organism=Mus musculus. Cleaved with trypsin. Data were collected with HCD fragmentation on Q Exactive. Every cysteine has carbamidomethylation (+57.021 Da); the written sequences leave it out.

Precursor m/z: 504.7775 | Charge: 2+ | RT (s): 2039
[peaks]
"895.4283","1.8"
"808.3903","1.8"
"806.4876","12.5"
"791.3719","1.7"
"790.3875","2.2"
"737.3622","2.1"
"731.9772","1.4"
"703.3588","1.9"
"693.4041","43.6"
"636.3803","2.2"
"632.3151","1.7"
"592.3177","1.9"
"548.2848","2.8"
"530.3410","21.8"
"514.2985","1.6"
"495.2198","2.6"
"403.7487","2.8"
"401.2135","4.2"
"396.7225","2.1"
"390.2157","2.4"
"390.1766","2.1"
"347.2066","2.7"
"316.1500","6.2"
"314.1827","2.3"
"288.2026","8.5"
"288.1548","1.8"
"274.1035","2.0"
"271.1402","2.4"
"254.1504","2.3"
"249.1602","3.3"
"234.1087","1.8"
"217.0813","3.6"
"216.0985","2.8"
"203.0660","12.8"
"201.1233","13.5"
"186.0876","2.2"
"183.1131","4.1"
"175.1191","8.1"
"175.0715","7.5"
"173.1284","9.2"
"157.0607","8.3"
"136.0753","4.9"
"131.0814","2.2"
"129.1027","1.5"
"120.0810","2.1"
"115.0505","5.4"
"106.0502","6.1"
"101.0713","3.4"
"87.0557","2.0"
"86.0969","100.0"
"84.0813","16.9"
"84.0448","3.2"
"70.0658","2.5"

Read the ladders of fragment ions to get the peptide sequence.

The uncharged mass of the precursor at m/z 504.7775 (2+) is 1007.540 Da.

With water plus a proton (19.018) as the starting point, the y ladder from the C-terminus reads:
y1 175.1191: +156.1013 = R
y2 288.2026: +113.0835 = L/I
y ion 530.3410: +242.1384 = a gap that could be E + L/I, or K + N
y ion 693.4041: +163.0631 = Y
y ion 806.4876: +113.0835 = L/I
How far from the last y ion to MH+? 202.06 = a gap that could be A + M, or D + S

b series, read from the N-terminus, beginning at a proton (1.007):
b2 203.0660: +202.0587 = a gap that could be A + M, or D + S
b3 316.1500: +113.0840 = L/I

That gives <202.0587>LY<242.1384>LR; these steps do not settle the rest. Leu and Ile weigh the same, so both are written L.

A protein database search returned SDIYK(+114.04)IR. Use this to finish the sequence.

The gap of 202.0587 is SD, calculated 202.059.
The gap of 242.1384 is K(+114.04), calculated 242.138.
Peptide mass: 1007.540 Da (calculated).

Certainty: 98%
Ion assignments:
86.0969 → Imm-L/I
136.0753 → Imm-Y
175.0715 → a2
175.1191 → y1
203.0660 → b2
288.1548 → a3
288.2026 → y2
316.1500 → b3
347.2066 → y4 2+
403.7487 → y5 2+
530.3410 → y3
693.4041 → y4
806.4876 → y5